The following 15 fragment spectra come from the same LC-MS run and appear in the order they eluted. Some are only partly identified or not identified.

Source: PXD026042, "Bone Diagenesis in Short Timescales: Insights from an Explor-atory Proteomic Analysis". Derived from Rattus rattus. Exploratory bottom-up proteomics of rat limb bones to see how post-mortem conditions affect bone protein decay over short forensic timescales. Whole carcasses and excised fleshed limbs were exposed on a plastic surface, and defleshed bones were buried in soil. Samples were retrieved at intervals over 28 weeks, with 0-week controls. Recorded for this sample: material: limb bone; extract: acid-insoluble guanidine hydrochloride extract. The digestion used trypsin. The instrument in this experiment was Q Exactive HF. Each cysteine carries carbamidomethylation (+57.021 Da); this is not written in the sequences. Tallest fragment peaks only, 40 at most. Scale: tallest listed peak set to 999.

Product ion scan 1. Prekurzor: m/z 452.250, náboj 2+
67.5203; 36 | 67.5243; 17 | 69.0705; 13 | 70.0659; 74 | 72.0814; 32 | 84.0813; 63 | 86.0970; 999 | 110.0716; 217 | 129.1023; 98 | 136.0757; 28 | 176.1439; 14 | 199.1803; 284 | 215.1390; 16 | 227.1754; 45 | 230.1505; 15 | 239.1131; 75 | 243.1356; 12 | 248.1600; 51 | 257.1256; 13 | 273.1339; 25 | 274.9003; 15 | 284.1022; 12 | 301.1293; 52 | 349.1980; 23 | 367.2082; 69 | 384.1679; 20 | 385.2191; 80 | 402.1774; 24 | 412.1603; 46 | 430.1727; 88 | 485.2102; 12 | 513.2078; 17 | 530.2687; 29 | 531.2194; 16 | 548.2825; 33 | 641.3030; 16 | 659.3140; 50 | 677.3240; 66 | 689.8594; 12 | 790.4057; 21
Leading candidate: LIEYHTK
How sure: 99%
PTMs: none | Molecular formula: C42H66N10O12 | Matched intensity: 89% | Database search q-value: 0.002 | Source protein: Apolipoprotein A-I (Apoa1, P04639) | Protein positions: 206-212
Fragment annotation: K-NH3 immonium (84.0813), L/I immonium (86.0970), H immonium (110.0716), y1-H2O (129.1023), Y immonium (136.0757), a2 (199.1803), int(IE-CO) (215.1390), b2 (227.1754), y2-H2O (230.1505), int(HT) (239.1131), int(IE) (243.1356), y2 (248.1600), int(YH-CO) (273.1339), int(YH) (301.1293), y3-H2O (367.2082), int(YHT-H2O) (384.1679), y3 (385.2191), int(YHT) (402.1774), int(EYH-H2O) (412.1603), int(EYH) (430.1727), y4-H2O (530.2687), int(EYHT) (531.2194), y4 (548.2825), y5-H2O (659.3140), y5 (677.3240), y6 (790.4057)

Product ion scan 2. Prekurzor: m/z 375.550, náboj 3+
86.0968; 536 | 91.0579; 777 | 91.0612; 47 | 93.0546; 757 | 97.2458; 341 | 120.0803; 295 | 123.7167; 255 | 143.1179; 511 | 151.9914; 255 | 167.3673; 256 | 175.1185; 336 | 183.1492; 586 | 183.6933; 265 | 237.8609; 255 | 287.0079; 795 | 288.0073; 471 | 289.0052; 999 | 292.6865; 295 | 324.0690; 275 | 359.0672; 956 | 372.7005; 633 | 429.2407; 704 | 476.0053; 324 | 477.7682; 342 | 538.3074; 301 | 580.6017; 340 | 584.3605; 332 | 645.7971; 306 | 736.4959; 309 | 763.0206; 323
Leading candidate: VAPLCPGRVR
How sure: 99%
PTMs: only the fixed ones | Molecular formula: C48H85N17O12S | Matched intensity: 28% | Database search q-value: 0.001 | Source protein: Alpha-2-HS-glycoprotein (Ahsg, P24090) | Protein positions: 339-348
Fragment annotation: L/I immonium (86.0968), a2 (143.1179), y1 (175.1185), y5++ (292.6865), y6++ (372.7005), y7++ (429.2407), y8++ (477.7682), y5 (584.3605)

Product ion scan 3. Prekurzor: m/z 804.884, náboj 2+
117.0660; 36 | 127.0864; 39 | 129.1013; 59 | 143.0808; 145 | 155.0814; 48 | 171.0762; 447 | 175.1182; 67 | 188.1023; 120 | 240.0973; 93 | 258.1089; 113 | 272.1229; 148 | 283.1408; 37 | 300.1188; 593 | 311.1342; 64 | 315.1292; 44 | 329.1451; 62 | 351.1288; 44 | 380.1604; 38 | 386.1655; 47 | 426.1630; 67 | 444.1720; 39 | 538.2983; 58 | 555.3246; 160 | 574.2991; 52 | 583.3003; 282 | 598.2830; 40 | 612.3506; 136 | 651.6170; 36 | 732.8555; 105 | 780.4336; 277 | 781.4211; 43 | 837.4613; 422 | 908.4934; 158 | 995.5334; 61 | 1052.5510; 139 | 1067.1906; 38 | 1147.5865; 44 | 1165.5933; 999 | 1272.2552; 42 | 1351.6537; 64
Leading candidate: GSP[+15.9949]GEP[+15.9949]GSAGPAGPP[+15.9949]GLR
How sure: 70%
Fragment annotation: a2 (117.0660), int(GP-CO) (127.0864), int(P[+15.9949]G-CO) (143.0808), int(GP) (155.0814), int(P[+15.9949]G) (171.0762), y1 (175.1182), b3-H2O (240.0973), b3 (258.1089), int(GPAG) (283.1408), int(P[+15.9949]GE) (300.1188), b4 (315.1292), int(P[+15.9949]GSA) (329.1451), int(P[+15.9949]GSAG) (386.1655), b5-H2O (426.1630), b5 (444.1720), y5-NH3 (538.2983), y5 (555.3246), y13-H2O++ (574.2991), y13++ (583.3003), y6 (612.3506), y16++ (732.8555), y8 (780.4336), y9 (837.4613), y10 (908.4934), y11 (995.5334), y12 (1052.5510), y13-H2O (1147.5865), y13 (1165.5933), y15 (1351.6537)

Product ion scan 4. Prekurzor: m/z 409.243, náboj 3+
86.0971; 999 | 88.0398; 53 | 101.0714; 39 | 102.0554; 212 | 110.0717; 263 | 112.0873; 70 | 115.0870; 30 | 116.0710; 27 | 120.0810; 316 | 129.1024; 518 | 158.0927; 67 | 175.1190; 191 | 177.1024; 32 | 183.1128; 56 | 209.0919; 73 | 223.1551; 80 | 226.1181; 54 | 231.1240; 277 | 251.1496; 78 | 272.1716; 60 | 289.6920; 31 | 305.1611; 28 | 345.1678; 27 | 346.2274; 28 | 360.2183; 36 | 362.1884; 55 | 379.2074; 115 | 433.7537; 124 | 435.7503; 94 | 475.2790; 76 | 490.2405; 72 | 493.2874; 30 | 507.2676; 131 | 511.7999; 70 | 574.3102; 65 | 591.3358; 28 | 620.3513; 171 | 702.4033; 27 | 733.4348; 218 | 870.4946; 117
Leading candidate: LNKHLLQGFR
How sure: 99%
PTMs: none | Molecular formula: C56H92N18O13 | Matched intensity: 63% | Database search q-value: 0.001 | Source protein: Alpha-2-HS-glycoprotein (Ahsg, P24090) | Protein positions: 48-57
Fragment annotation: L/I immonium (86.0971), Q immonium (101.0714), H immonium (110.0717), R-NH3 immonium (112.0873), F immonium (120.0810), y1-NH3 (158.0927), y1 (175.1190), int(HL-CO) (223.1551), int(HL) (251.1496), y2-NH3 (305.1611), y3 (379.2074), y7++ (435.7503), b4-H2O (475.2790), y4-NH3 (490.2405), b4 (493.2874), y4 (507.2676), y5 (620.3513), y6 (733.4348), y7 (870.4946)

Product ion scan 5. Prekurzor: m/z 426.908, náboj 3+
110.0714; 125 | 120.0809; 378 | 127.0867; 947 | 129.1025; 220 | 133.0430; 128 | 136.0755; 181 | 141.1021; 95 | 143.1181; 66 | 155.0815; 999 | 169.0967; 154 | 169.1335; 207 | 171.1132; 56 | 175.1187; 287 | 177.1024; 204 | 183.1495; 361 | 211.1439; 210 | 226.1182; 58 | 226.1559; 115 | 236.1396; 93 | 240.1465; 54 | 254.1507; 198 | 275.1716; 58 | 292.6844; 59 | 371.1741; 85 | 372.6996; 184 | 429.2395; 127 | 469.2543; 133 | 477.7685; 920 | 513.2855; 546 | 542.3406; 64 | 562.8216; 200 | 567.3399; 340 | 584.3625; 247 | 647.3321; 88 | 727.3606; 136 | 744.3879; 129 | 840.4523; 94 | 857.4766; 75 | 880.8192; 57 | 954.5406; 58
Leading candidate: GPVAPLCPGRVR
How sure: 99%
PTMs: only the fixed ones | Molecular formula: C55H95N19O14S | Matched intensity: 80% | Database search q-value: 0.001 | Source protein: Alpha-2-HS-glycoprotein (Ahsg, P24090) | Protein positions: 337-348
Fragment annotation: a2 (127.0867), C(cam) immonium (133.0430), int(AP-CO) (141.1021), int(VA-CO) (143.1181), b2 (155.0815), int(AP) (169.0967), int(VA) (171.1132), y1 (175.1187), int(PL-CO) (183.1495), int(PL) (211.1439), a3 (226.1559), b3-H2O (236.1396), b3 (254.1507), y5++ (292.6844), int(PLC) (371.1741), y6++ (372.6996), y7++ (429.2395), y8-NH3++ (469.2543), y8++ (477.7685), y9++ (513.2855), y10++ (562.8216), y5-NH3 (567.3399), y5 (584.3625), y6-NH3 (727.3606), y6 (744.3879), y7-NH3 (840.4523), y7 (857.4766)

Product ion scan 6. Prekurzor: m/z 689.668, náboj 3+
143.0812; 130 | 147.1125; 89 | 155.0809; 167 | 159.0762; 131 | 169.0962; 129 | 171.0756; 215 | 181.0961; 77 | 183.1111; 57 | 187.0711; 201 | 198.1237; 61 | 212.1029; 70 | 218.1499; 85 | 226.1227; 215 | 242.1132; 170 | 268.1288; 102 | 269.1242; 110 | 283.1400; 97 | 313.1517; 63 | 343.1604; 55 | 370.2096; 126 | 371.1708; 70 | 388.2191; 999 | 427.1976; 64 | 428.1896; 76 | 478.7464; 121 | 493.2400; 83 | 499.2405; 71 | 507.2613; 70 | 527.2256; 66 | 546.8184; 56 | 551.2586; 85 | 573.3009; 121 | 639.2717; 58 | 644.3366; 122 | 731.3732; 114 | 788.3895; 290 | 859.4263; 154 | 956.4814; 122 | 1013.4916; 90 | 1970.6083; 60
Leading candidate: GEVGPAGPNGFAGPAGSAGQP[+15.9949]GAK
How sure: 75%
Fragment annotation: int(P[+15.9949]G-CO) (143.0812), y1 (147.1125), int(GP) (155.0809), a2 (159.0762), int(PA) (169.0962), int(P[+15.9949]G) (171.0756), b2 (187.0711), int(PN) (212.1029), y2 (218.1499), int(QP[+15.9949]) (242.1132), b3-H2O (268.1288), int(GPN) (269.1242), int(GPAG) (283.1400), int(PAGS) (313.1517), b4 (343.1604), y4-H2O (370.2096), y4 (388.2191), y11++ (478.7464), b6-H2O (493.2400), y12++ (507.2613), y6 (573.3009), y7 (644.3366), y8 (731.3732), y9 (788.3895), y10 (859.4263), y11 (956.4814), y12 (1013.4916)

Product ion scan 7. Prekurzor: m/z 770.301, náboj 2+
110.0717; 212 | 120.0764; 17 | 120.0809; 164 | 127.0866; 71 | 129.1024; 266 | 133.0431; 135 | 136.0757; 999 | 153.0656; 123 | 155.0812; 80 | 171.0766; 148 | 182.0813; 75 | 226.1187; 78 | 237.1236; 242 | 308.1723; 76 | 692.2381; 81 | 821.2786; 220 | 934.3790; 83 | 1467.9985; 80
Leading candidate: KCQCDELCTYY
How sure: 90%
PTMs: only the fixed ones | Molecular formula: C63H94N16O23S3 | Matched intensity: 51% | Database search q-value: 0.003 | Source protein: Aa1018 (Vtn, Q7TQ11) | Protein positions: 37-47
Fragment annotation: C(cam) immonium (133.0431), Y immonium (136.0757), y1 (182.0813), b5 (692.2381), b6 (821.2786), b7 (934.3790)

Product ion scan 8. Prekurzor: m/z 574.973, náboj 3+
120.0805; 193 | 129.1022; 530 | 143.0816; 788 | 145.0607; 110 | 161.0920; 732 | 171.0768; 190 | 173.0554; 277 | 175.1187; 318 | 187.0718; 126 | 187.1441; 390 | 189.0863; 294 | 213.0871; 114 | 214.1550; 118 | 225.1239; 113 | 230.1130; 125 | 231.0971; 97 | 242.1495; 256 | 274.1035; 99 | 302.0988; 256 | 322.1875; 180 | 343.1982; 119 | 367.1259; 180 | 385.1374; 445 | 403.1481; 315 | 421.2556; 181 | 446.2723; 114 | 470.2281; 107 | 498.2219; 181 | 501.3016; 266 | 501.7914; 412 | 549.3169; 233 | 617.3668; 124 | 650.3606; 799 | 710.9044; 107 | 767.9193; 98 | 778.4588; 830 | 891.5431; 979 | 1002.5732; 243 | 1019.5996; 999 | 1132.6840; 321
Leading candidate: STN[+0.9840]GETIQLKTQVFR
How sure: 90%
PTMs: deamidation on N3 | Molecular formula: C74H123N21O26 | Matched intensity: 77% | Source protein: Osteomodulin (Omd, Q9Z1S7) | Protein positions: 367-381
Fragment annotation: F immonium (120.0805), int(N[+0.9840]G-CO) (145.0607), a2 (161.0920), b2-H2O (171.0768), int(N[+0.9840]G) (173.0554), y1 (175.1187), int(GE) (187.0718), b2 (189.0863), int(ET-H2O) (213.0871), int(IQ-CO) (214.1550), int(TQ) (230.1130), int(ET) (231.0971), int(IQ) (242.1495), int(TN[+0.9840]G) (274.1035), int(N[+0.9840]GE) (302.0988), y2 (322.1875), int(TIQ) (343.1982), int(TN[+0.9840]GE) (403.1481), y3 (421.2556), y7++ (446.2723), y8-H2O++ (501.3016), y8-NH3++ (501.7914), y4 (549.3169), y10++ (617.3668), y5 (650.3606), y13++ (767.9193), y6 (778.4588), y7 (891.5431), y8-NH3 (1002.5732), y8 (1019.5996), y9 (1132.6840)

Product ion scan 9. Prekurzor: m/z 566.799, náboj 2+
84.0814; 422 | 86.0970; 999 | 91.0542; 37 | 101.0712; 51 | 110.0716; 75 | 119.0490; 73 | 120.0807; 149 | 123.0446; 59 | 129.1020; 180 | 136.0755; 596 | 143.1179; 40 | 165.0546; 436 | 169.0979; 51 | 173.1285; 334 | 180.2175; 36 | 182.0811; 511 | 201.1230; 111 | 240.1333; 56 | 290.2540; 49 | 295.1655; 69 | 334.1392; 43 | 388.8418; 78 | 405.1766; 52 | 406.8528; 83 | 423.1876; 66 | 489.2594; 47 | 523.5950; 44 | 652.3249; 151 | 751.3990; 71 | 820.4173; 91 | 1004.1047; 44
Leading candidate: KTSYTAVSLY
How sure: 90%
PTMs: none | Molecular formula: C52H81N11O17 | Matched intensity: 67% | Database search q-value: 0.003 | Source protein: Decorin (Dcn, Q01129) | Protein positions: 316-325
Fragment annotation: K-NH3 immonium (84.0814), L/I immonium (86.0970), Y immonium (136.0755), int(SL-CO) (173.1285), y1 (182.0811), int(SL) (201.1230), y2 (295.1655), int(SYTA) (423.1876), b6 (652.3249), b7 (751.3990), b8-H2O (820.4173)

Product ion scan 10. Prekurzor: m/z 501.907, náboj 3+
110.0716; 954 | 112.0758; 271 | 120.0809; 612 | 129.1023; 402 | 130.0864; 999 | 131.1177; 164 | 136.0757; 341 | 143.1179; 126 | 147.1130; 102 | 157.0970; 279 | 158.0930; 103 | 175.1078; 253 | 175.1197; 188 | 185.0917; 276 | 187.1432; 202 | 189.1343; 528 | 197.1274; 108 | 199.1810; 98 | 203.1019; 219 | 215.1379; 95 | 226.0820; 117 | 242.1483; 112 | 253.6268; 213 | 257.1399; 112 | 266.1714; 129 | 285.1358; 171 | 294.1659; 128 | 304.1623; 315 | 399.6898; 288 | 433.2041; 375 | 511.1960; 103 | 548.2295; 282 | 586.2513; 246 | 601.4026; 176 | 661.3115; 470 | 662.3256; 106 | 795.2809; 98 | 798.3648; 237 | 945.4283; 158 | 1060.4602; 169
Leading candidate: TTLQDFHLDED[+14.0157]R
How sure: 65%
Other contenders: TTLQDFHLDE[+14.0157]DR, 15%; TTLQDFHLDEDR[+14.0157], 10%
Too few site-determining ions to place the modification firmly.
Source protein: Alpha-2 antiplasmin (Serpinf1, Q68G45) | Protein positions: 226-237
Fragment annotation (best match): H immonium (110.0716), F immonium (120.0809), y1-NH3 (158.0930), a2 (175.1078), y1 (175.1197), b2-H2O (185.0917), int(TL-CO) (187.1432), int(TL-H2O) (197.1274), b2 (203.1019), int(TL) (215.1379), int(LQ) (242.1483), int(FH-CO) (257.1399), int(FH) (285.1358), y2 (304.1623), y6++ (399.6898), y3 (433.2041), y4 (548.2295), y9-NH3++ (586.2513), y5 (661.3115), y6 (798.3648), y7 (945.4283), y8 (1060.4602)

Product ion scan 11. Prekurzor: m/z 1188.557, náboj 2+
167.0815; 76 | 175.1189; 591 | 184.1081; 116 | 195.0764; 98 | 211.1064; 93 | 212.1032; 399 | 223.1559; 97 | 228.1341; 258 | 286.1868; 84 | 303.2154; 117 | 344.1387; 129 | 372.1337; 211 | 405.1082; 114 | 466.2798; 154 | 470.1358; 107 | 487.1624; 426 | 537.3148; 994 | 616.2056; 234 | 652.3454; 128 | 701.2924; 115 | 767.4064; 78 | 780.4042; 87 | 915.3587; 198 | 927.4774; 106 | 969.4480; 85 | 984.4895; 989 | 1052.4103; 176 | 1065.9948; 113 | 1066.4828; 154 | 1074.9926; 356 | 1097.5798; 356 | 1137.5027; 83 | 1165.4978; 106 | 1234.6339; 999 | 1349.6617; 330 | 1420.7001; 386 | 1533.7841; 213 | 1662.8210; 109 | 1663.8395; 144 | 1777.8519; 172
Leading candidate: LNPNCDELADHIGFQDAYKR
How sure: 99%
PTMs: only the fixed ones | Molecular formula: C102H154N30O34S | Matched intensity: 86% | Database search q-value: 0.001 | Source protein: Osteocalcin (Bglap, P04640) | Protein positions: 74-93
Fragment annotation: y1 (175.1189), int(NP-CO) (184.1081), b2-NH3 (211.1064), int(NP) (212.1032), b2 (228.1341), y2-NH3 (286.1868), y2 (303.2154), int(PNC) (372.1337), int(CDE) (405.1082), y3 (466.2798), int(PNCD) (487.1624), y4 (537.3148), int(PNCDE) (616.2056), y5 (652.3454), y13++ (767.4064), y6 (780.4042), y7 (927.4774), y16++ (969.4480), y8 (984.4895), y18-H2O++ (1065.9948), y18-NH3++ (1066.4828), y18++ (1074.9926), y9 (1097.5798), y10 (1234.6339), y11 (1349.6617), y12 (1420.7001), y13 (1533.7841), y14 (1662.8210), y15 (1777.8519)

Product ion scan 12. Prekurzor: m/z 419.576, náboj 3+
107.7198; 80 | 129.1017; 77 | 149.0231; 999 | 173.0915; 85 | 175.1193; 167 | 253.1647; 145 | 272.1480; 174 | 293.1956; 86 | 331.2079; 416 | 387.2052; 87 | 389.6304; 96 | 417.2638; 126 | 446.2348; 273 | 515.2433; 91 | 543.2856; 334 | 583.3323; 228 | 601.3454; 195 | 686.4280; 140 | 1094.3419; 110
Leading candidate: LRFPSLPDGVR
How sure: 99%
PTMs: none | Molecular formula: C57H93N17O15 | Matched intensity: 53% | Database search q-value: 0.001 | Source protein: Collagen type XI alpha 2 chain (Col11a2, A0ABK0M6S3) | Protein positions: 175-185
Fragment annotation: y1 (175.1193), b2-NH3 (253.1647), y5++ (272.1480), y3 (331.2079), b3 (417.2638), y4 (446.2348), y5 (543.2856), b5-H2O (583.3323), b5 (601.3454)

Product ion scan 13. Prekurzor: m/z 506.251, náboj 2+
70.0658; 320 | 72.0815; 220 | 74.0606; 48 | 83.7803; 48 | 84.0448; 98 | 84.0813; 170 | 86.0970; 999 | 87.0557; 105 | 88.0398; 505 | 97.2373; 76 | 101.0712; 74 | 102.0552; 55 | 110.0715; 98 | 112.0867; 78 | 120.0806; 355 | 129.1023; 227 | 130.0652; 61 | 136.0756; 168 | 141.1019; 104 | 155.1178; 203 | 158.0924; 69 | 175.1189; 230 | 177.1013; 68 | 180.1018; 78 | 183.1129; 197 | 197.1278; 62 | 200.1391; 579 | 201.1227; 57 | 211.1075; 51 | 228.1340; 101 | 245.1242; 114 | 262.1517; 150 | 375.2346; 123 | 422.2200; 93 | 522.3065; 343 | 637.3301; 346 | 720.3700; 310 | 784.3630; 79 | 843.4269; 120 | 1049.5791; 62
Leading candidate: NLM[+15.9949]DFLSR
How sure: 99%
PTMs: oxidation on M3 | Molecular formula: C43H70N12O14S | Matched intensity: 66% | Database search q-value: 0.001 | Source protein: Apolipoprotein A-II (Apoa2, P04638) | Protein positions: 82-89
Fragment annotation: L/I immonium (86.0970), a1 (87.0557), D immonium (88.0398), R-NH3 immonium (112.0867), F immonium (120.0806), y1-NH3 (158.0924), y1 (175.1189), int(LS-H2O) (183.1129), a2 (200.1391), int(LS) (201.1227), b2-NH3 (211.1075), b2 (228.1340), y2-NH3 (245.1242), y2 (262.1517), y3 (375.2346), y4 (522.3065), y5 (637.3301), y6-CH4SO (720.3700), y6 (784.3630)

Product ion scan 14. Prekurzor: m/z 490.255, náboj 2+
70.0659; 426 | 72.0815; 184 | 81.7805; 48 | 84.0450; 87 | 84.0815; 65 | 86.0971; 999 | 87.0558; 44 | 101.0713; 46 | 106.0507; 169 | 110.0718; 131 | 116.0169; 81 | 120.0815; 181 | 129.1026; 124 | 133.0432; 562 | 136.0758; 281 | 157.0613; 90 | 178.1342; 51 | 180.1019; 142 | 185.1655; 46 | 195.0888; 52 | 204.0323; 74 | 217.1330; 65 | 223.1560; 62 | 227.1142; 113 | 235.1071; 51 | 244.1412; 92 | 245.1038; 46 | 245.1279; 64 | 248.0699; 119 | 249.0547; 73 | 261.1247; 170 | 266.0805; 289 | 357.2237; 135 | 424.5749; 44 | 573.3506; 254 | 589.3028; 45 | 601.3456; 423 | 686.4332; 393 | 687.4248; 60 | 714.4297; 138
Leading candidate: SRLPFICS
How sure: 98%
PTMs: only the fixed ones | Molecular formula: C43H70N12O12S | Matched intensity: 68% | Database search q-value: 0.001 | Source protein: Proteoglycan 3 (Predicted) (Prg3, A6HMS6) | Protein positions: 217-224
Fragment annotation: P immonium (70.0659), L/I immonium (86.0971), y1 (106.0507), F immonium (120.0815), C(cam) immonium (133.0432), int(PF-CO) (217.1330), b2-NH3 (227.1142), b2 (244.1412), int(PF) (245.1279), y2-H2O (248.0699), y2 (266.0805), b3 (357.2237), a5 (573.3506), b5 (601.3456), a6 (686.4332), b6 (714.4297)

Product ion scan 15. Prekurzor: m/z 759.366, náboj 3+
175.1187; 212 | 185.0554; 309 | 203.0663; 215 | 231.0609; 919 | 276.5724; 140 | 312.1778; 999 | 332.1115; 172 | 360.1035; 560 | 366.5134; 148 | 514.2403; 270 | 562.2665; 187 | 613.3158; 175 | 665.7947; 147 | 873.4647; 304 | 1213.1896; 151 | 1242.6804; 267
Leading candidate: DDEIFEGDIQQLLFVSDHR
How sure: 90%
PTMs: none | Molecular formula: C100H150N26O35 | Matched intensity: 79% | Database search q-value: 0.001 | Source protein: Collagen alpha-1(V) chain (Col5a1, Q9JI03) | Protein positions: 213-231
Fragment annotation: y1 (175.1187), a2 (203.0663), b2 (231.0609), y2 (312.1778), a3 (332.1115), b3 (360.1035), y4 (514.2403), y5 (613.3158), y7 (873.4647), y10 (1242.6804)